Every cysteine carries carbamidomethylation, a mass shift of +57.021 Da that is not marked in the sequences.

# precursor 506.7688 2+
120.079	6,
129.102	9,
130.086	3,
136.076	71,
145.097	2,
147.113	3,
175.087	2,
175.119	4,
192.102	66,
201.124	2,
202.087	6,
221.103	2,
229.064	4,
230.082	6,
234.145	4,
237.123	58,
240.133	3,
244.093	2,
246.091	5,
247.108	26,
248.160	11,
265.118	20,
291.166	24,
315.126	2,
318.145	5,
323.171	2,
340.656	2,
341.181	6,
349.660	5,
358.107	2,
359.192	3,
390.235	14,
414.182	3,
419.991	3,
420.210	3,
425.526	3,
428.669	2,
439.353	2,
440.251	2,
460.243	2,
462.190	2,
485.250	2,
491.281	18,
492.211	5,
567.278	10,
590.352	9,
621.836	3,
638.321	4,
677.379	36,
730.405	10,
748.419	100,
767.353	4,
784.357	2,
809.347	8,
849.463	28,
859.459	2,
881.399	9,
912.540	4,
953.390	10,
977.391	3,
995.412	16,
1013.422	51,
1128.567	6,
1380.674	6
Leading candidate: YTASVTVGSK
Match confidence: 99%
Modified residues: none
Monoisotopic mass: 1011.5237 Da
Error: -0.6 ppm
Backbone bonds with an ion: 9 of 9
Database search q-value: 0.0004
Species: Homo sapiens
Measured neutral mass: 1011.523 Da
Peak identities: 748.419 is y8, 136.076 is immonium Y, 237.123 is a2, 677.379 is y7, 849.463 is y9, 247.108 is b2-H2O, 291.166 is y3, 265.118 is b2, 491.281 is y5, 390.235 is y4, 730.405 is y8-H2O, 590.352 is y6, 129.102 is y1-H2O, 318.145 is b3-H2O, 234.145 is y2, 359.192 is int TASV, 147.113 is y1, 130.086 is y1-NH3, 201.124 is int VT

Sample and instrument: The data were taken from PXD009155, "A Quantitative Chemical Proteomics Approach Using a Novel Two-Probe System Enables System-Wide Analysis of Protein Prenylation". Organisms in this study: Homo sapiens and Mus musculus. Proteins were proteolysed with trypsin. The data come from Q Exactive.